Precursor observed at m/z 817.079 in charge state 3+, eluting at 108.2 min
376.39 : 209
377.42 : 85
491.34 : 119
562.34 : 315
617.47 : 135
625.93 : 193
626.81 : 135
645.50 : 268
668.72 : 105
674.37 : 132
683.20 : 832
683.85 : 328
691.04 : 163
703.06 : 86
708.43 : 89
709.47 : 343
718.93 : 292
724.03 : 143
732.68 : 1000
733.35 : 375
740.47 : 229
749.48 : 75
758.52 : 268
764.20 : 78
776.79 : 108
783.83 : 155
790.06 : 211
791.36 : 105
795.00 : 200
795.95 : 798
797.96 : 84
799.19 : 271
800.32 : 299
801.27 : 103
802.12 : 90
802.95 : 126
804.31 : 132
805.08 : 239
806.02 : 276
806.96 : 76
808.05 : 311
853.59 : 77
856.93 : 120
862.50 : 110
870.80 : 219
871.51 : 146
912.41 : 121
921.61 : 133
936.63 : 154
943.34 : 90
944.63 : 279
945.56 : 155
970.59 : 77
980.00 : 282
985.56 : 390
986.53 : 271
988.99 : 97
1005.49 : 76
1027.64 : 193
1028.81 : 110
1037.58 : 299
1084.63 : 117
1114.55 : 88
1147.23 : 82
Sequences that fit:
1. [TMT6plex]-LEYNYN[Deamidated]SHNVYIM[Oxidation]ADK[TMT6plex]: highly likely
2. [TMT6plex]-LEYNYNSHN[Deamidated]VYIM[Oxidation]ADK[TMT6plex]: less likely
These differ only in where the modification sits.
Molecular formula: C104[13C]8H167N23[15N]2O34S; Monoisotopic mass: 2448.2037 Da; Bonds covered: 10 of 15; Species: Aequorea victoria; Observed mass: 2448.215 Da; Residues the ladder does not order: L1-N4, H8-N9, Y11-I12
Assigned peaks for the leading candidate: 376.39: y1, 491.34: y2, 562.34: y3, 617.47: b3-18 or b8-18^2+, 668.72: y9^2+, 683.20: b9^2+, 709.47: y4, 732.68: b10^2+, 749.48: b4, 912.41: b5, 944.63: b13^2+, 980.00: b14^2+, 985.56: y6, 986.53: y6 13C, 1027.64: b6, 1028.81: b6 13C, 1037.58: b15^2+, 1084.63: y7, 1114.55: b7

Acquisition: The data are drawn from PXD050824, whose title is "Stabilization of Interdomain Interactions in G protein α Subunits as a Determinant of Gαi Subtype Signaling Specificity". Species sampled: Homo sapiens. The protein sample was treated with trypsin for digestion. Mass spectrometer Orbitrap Fusion, fragmentation CID. MS2 resolution: low (0.5 m/z tolerance).